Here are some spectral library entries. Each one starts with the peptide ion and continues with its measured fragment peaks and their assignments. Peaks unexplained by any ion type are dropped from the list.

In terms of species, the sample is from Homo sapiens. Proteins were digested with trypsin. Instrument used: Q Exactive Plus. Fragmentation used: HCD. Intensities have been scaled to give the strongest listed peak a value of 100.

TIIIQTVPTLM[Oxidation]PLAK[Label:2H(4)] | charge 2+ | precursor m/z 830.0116
187.1442 | 64 <a2>
197.1284 | 15 <b2-H2O>
215.1393 | 100 <b2>
282.1818 | 12 <int(PLA)>
325.1884 | 26 <int(IQT-H2O)>
328.2232 | 59 <b3>
343.1987 | 10 <int(IQT)>
355.2357 | 13 <int(IIQ)>
432.3116 | 34 <y4>
441.3068 | 10 <b4>
459.2275 | 17 <int(PTLM[Oxidation])>
652.4032 | 11 <b6-H2O>
826.5308 | 44 <y8-CH4SO>
890.5326 | 94 <y8>
989.6042 | 13 <y9>
1026.6547 | 15 <y10-CH4SO>
1090.6417 | 12 <y10>
1154.7155 | 10 <y11-CH4SO>
1201.6813 | 8 <y11-NH3>
1218.6982 | 10 <y11>
Probability correct: 0.99

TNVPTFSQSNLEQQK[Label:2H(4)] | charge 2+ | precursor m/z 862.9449
151.1382 | 3 <y1>
171.1133 | 7 <int(PT-CO)>
181.0980 | 6 <int(PT-H2O)>
188.1034 | 4 <a2>
198.0867 | 2 <b2-H2O>
199.0712 | 3 <b2-NH3>
199.1075 | 10 <int(PT)>
216.0981 | 100 <b2>
262.1700 | 2 <y2-NH3>
279.1960 | 4 <y2>
315.1668 | 15 <b3>
328.1652 | 6 <int(PTF-H2O)>
346.1764 | 3 <int(PTF)>
389.2461 | 3 <y3-H2O>
390.2285 | 4 <y3-NH3>
407.2570 | 5 <y3>
433.2083 | 2 <int(PTFS)>
518.2877 | 2 <y4-H2O>
536.2976 | 7 <y4>
561.2690 | 4 <int(PTFSQ)>
696.8564 | 4 <y12-H2O 2+>
697.3512 | 5 <y12-NH3 2+>
705.8633 | 25 <y12 2+>
755.3936 | 3 <y13 2+>
755.8949 | 3 <y13 2+ isotope>
850.4561 | 14 <y7>
875.4308 | 3 <b8>
961.4961 | 4 <y8-NH3>
978.5156 | 6 <y8>
1048.5300 | 3 <y9-NH3>
1065.5466 | 19 <y9>
1212.6173 | 14 <y10>
1313.6655 | 10 <y11>
1392.6971 | 4 <y12-H2O>
1393.7004 | 7 <y12-NH3>
1410.7183 | 50 <y12>
Probability correct: 0.99

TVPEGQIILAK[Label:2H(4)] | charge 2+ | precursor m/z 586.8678
133.1274 | 10 <y1-H2O>
134.1118 | 7 <y1-NH3>
151.1379 | 15 <y1>
173.1287 | 100 <a2>
201.1237 | 23 <b2>
222.1754 | 14 <y2>
335.2590 | 11 <y3>
448.3453 | 8 <y4>
486.8055 | 75 <y9 2+>
561.4294 | 6 <y5>
746.5114 | 38 <y7>
875.5523 | 27 <y8>
972.6052 | 38 <y9>
Probability correct: 0.99

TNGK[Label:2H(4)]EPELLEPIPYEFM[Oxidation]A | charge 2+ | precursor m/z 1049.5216
173.0923 | 14 <y2-CH4SO>
190.1490 | 6 <int(GK[Label:2H(4)])>
216.0978 | 4 <b2>
219.0799 | 4 <y2-H2O>
227.1029 | 6 <int(EP)>
233.1287 | 17 <int(PY-CO)>
237.0907 | 38 <y2>
261.1238 | 21 <int(PY)>
295.1117 | 17 <int(FM[Oxidation])>
320.1607 | 7 <y3-CH4SO>
340.1870 | 12 <int(PEL)>
384.1592 | 31 <y3>
390.1665 | 47 <int(PYE)>
405.2408 | 4 <b4>
406.1441 | 15 <int(EFM[Oxidation]-H2O)>
424.1540 | 4 <int(EFM[Oxidation])>
453.2742 | 6 <int(PELL)>
495.1906 | 6 <y4-H2O>
516.2709 | 7 <b5-H2O>
517.2606 | 4 <b5-NH3>
534.2828 | 25 <b5>
537.2343 | 23 <int(PYEF)>
582.3127 | 13 <int(PELLE)>
600.3069 | 5 <int(PIPYE)>
684.2693 | 14 <int(PYEFM[Oxidation])>
709.3191 | 21 <y6-CH4SO>
760.3719 | 5 <b7>
773.3184 | 100 <y6>
855.4515 | 4 <b8-H2O>
873.4632 | 12 <b8>
919.4592 | 6 <y8-CH4SO>
968.5389 | 4 <b9-H2O>
983.4562 | 15 <y8>
986.5467 | 20 <b9>
1097.5796 | 6 <b10-H2O>
1098.5732 | 7 <b10-H2O isotope>
1115.5911 | 26 <b10>
1212.6415 | 6 <b11>
1297.7272 | 4 <a12>
1307.7181 | 7 <b12-H2O>
1308.7131 | 8 <b12-H2O isotope>
1325.7295 | 30 <b12>
Probability correct: 0.99

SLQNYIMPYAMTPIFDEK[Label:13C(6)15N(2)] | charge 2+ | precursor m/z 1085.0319
173.1290 | 35 <a2>
201.1234 | 21 <b2>
243.1090 | 24 <int(QN)>
278.1140 | 12 <int(NY)>
329.1843 | 15 <b3>
332.1623 | 13 <int(PYA)>
391.2005 | 14 <int(NYI)>
399.1985 | 10 <y3>
406.1709 | 21 <int(QNY)>
443.2253 | 17 <b4>
463.2030 | 9 <int(MPYA)>
473.2393 | 10 <int(PIFD)>
546.2595 | 20 <y4>
564.2488 | 10 <int(PYAMT)>
578.2940 | 11 <a5>
588.2812 | 10 <b5-H2O>
589.2649 | 16 <b5-NH3>
602.2838 | 9 <int(PIFDE)>
606.2906 | 38 <b5>
702.3433 | 11 <b6-NH3>
756.4031 | 100 <y6>
857.4555 | 25 <y7>
988.4882 | 15 <y8>
1059.5450 | 25 <y9>
1301.6562 | 21 <y11-H2O>
1319.6442 | 92 <y11>
1450.6918 | 42 <y12>
1563.7610 | 19 <y13>
Probability correct: 0.99